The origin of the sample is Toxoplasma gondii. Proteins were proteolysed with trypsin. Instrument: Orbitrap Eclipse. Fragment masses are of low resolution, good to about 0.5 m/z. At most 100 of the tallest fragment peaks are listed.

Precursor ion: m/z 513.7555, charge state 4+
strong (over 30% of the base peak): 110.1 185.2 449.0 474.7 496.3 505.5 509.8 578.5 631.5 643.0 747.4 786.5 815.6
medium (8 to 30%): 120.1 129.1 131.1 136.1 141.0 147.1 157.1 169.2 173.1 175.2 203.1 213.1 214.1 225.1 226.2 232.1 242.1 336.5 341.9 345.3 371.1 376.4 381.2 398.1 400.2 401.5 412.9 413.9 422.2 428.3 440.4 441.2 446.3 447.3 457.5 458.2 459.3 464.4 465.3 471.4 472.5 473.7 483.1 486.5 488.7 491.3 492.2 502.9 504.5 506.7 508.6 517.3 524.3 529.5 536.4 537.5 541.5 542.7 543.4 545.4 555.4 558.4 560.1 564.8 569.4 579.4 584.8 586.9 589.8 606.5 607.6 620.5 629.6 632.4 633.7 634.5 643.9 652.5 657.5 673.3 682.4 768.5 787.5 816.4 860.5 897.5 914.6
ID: QREREPFPDEHNATLGR, 0.99
Theoretical neutral mass: 2050.9933 Da
Precursor mass error: -0.2 ppm
Explained intensity: 25%
Protein's organism: Toxoplasma gondii
Measured neutral mass: 2050.993 Da
Residues whose order the peaks leave open: Q1-F7, P8-D9
Peak assignments: 110.1 H immonium, 120.1 F immonium, 175.2 y1, 232.1 y2, 345.3 y3, 446.3 y4, 449.0 y8^2, 472.5 b7^2, 474.7 b11^3, 517.3 y5, 555.4 y10^2, 578.5 b9^2, 631.5 y6, 632.4 y6 isotope, 643.0 b10^2, 768.5 y7 or b12^2, 897.5 y8